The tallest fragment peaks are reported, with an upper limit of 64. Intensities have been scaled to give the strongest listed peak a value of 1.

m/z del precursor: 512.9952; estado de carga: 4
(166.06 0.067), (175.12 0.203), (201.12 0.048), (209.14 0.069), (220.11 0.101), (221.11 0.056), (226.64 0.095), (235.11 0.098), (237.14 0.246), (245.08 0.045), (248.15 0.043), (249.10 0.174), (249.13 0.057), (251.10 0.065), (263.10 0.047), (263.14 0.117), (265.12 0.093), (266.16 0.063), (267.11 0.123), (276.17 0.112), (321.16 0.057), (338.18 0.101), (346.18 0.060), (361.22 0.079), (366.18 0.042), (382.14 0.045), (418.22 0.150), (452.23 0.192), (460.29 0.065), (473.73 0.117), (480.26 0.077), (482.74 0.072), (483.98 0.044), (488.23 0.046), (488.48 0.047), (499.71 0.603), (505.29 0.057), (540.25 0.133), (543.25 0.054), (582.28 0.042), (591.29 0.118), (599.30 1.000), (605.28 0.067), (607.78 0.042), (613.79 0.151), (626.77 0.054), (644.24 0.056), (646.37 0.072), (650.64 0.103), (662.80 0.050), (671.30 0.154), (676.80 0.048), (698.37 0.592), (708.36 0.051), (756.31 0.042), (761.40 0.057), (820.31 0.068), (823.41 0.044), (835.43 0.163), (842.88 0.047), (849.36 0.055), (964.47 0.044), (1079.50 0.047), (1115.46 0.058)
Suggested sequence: VHKDVEDFDEHVFNYR (99%)
Modifications: none; Molecular formula: C92H129N25O29; Precursor error: +6.3 ppm; Explained intensity: 65%; Bonds covered: 14 of 15; From protein: Putative vitellogenin-1 (A0A4D5RGV6); Location: 78-93; Taxon: Ixodes scapularis; Neutral mass: 2047.952 Da
Peak identities: 175.12 -> y1, 209.14 -> a2, 235.11 -> internal-DF-28, 237.14 -> b2, 245.08 -> internal-ED, 249.10 -> internal-EH-18, 263.10 -> internal-DF, 266.16 -> internal-HK, 267.11 -> internal-EH, 321.16 -> y2-17, 338.18 -> y2, 346.18 -> b6-17^2, 366.18 -> internal-EHV, 382.14 -> internal-DEH, 418.22 -> y6^2, 452.23 -> y3, 473.73 -> y7-18^2, 480.26 -> b4, 482.74 -> y7^2, 488.23 -> y15^4, 488.48 -> y15^4 13C, 540.25 -> y8^2, 543.25 -> b9^2, 582.28 -> y4-17, 599.30 -> y4, 607.78 -> b10^2, 613.79 -> y9^2, 650.64 -> y15^3, 671.30 -> y10^2, 698.37 -> y5, 708.36 -> b6, 835.43 -> y6, 842.88 -> y13^2, 964.47 -> y7, 1079.50 -> y8

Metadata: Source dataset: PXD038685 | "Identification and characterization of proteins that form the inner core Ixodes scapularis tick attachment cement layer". The study's record names Ixodes scapularis and Oryctolagus cuniculus. Conditions of this sample: extract: urea protein extract, trypsin digest. The proteins had been digested by trypsin. MS used: Q Exactive HF.